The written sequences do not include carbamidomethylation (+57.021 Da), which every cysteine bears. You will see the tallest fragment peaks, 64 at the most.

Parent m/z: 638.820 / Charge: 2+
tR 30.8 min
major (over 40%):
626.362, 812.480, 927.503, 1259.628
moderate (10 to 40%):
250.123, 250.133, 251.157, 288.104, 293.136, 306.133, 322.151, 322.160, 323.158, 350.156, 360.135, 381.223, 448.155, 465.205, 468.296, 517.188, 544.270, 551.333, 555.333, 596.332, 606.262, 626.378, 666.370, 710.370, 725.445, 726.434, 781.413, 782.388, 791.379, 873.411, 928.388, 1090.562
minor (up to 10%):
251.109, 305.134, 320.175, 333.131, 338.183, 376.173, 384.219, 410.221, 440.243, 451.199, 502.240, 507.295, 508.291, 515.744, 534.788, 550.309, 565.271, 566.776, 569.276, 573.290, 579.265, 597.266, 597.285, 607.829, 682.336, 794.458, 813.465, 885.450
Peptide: WYDSVASHLAK (very high, 99%)
Modifications: none | Bonds covered: 7 of 10 | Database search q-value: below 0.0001 | Observed mass: 1275.625 Da | Order not shown by the fragments: H8-K11
Assignments: y4 = 468.296 | y5 = 555.333 | y6 = 626.362 | y7 = 725.445 | y8 = 812.480 | y9 = 927.503 | y10 = 1090.562 | b2 = 350.156 | y8-H2O = 794.458 | b8-H2O = 928.388 | a2 = 322.151 | int YDSV = 465.205

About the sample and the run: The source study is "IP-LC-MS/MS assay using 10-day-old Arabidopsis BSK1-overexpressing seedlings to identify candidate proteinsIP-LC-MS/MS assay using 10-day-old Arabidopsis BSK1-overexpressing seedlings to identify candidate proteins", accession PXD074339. Sample origin: Arabidopsis thaliana. Conditions of this sample: material: seedlings; time: 10 days; extract: anti-GFP immunoprecipitation. Proteins were cut into peptides with trypsin. The peptide ions were fragmented by CID; the mass spectrometer was timsTOF Pro.